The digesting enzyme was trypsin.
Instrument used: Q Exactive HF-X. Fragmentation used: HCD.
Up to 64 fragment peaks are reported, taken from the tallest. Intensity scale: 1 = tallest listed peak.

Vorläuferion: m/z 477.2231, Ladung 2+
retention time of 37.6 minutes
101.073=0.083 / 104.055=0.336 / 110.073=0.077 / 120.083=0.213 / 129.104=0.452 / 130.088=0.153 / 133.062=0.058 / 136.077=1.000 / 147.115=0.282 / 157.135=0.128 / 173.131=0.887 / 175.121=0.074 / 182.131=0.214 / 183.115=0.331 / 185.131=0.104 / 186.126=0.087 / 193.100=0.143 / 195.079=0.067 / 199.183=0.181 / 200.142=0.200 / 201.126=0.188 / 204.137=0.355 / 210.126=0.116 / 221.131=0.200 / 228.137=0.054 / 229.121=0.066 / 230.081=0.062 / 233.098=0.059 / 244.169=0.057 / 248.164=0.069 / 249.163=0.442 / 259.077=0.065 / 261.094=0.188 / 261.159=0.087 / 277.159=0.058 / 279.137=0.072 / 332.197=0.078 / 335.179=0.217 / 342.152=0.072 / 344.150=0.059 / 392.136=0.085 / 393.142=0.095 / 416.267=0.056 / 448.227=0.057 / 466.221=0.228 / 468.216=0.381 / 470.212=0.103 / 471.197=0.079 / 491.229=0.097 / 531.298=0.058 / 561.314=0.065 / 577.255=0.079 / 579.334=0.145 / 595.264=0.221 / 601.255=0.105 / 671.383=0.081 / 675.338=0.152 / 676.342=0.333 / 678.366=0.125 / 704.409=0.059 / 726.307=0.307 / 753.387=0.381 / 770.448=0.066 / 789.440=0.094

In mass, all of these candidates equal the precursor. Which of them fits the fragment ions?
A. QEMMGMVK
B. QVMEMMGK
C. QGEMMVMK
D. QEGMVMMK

B fits best. Totals of matched b and y ions: 1 for A, 7 for B, 1 for C and 1 for D.

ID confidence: 0.99
Assigned peaks: 101.073 -> a1+, 104.055 -> M immonium, 129.104 -> y1-H2O+, 130.088 -> y1-NH3+, 147.115 -> y1+, 186.126 -> y2-H2O+, 200.142 -> a2+, 204.137 -> y2+, 210.126 -> b2-H2O+, 228.137 -> b2+, 335.179 -> y3+, 342.152 -> b3-NH3+, 392.136 -> internal-MEM, 466.221 -> y4+, 468.216 -> p-H2O++, 470.212 -> b4-H2O+, 471.197 -> b4-NH3+, 577.255 -> y5-H2O+, 595.264 -> y5+, 601.255 -> b5-H2O+, 726.307 -> y6+